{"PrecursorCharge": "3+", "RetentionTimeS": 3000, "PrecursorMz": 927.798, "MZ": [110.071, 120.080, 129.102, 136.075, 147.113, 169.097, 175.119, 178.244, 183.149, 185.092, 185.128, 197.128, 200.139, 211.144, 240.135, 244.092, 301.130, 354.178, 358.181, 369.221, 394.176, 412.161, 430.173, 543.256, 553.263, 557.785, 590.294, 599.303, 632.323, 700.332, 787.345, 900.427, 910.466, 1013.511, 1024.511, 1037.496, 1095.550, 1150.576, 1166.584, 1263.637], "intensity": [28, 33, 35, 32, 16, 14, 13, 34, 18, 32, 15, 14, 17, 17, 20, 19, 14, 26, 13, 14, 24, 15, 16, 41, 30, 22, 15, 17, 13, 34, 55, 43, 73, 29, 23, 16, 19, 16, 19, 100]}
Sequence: HYELPM[Oxidation]LLTTTTTPAANPLFGGYEK [0.99]
Modifications: oxidation on M6
Calculated monoisotopic mass: 2780.3731 Da
Share of listed intensity explained: 80%
Bond coverage: 15 of 24
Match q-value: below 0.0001
Residues whose order the peaks leave open: H1-Y2, P5-M6, P18-L19, G21-E24
What each peak is: 1263.637 -> y12, 910.466 -> y8, 787.345 -> b6, 900.427 -> b7, 543.256 -> b4, 129.102 -> y1-H2O, 700.332 -> y6, 120.080 -> imm. F, 136.075 -> imm. Y, 553.263 -> y5, 1013.511 -> b8, 110.071 -> imm. H, 354.178 -> int. PAAN, 394.176 -> b6++, 1024.511 -> y9, 557.785 -> b9++, 240.135 -> int. PAA, 1166.584 -> y11, 1095.550 -> y10, 183.149 -> int. LP-CO, 211.144 -> int. LP, 599.303 -> b10-H2O++, 430.173 -> b3, 147.113 -> y1, 412.161 -> b3-H2O, 301.130 -> b2, 169.097 -> int. PA, 632.323 -> y12++, 358.181 -> int. LPM[Oxidation]

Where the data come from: The sample under study is from Prevotella intermedia ATCC 25611 = DSM 20706. Proteins were cut into peptides with trypsin. These spectra were measured on Orbitrap Fusion Lumos.